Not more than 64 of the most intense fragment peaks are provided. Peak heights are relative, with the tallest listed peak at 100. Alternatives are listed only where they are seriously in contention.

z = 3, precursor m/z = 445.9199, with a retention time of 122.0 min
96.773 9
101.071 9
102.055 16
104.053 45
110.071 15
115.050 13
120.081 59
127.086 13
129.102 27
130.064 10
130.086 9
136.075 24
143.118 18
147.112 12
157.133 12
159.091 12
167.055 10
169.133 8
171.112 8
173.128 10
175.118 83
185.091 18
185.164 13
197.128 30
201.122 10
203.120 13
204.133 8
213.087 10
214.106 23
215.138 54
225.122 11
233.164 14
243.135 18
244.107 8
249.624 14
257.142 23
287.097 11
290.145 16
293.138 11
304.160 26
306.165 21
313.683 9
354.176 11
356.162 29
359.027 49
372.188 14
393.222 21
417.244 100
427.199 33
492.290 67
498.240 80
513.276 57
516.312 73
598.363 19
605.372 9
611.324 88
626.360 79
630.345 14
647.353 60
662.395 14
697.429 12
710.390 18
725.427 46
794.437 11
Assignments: 175.12 [y1], 290.15 [y2], 427.20 [y3], 214.11 [y3^2], 498.24 [y4], 249.62 [y4^2], 611.32 [y5], 306.17 [y5^2], 710.39 [y6], 513.28 [b4], 257.14 [b4^2], 626.36 [b5], 313.68 [b5^2], 725.43 [b6], 598.36 [a5], 697.43 [a6], 101.07 [immonium Q], 110.07 [immonium H]
Rank 1: DRLQLVLAHDR [0.99]
Modifications: none | Molecular formula: C57H98N20O17 | Calculated mass: 1334.7419 Da | Mass error: -3.0 ppm | Matched intensity: 38% | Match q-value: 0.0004 | Measured neutral mass: 1334.738 Da

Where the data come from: Sample conditions: organism: Synechococcus; treatment: cyanophage infection. The enzyme used for digestion was trypsin. How were the spectra acquired? On Q Exactive, using HCD.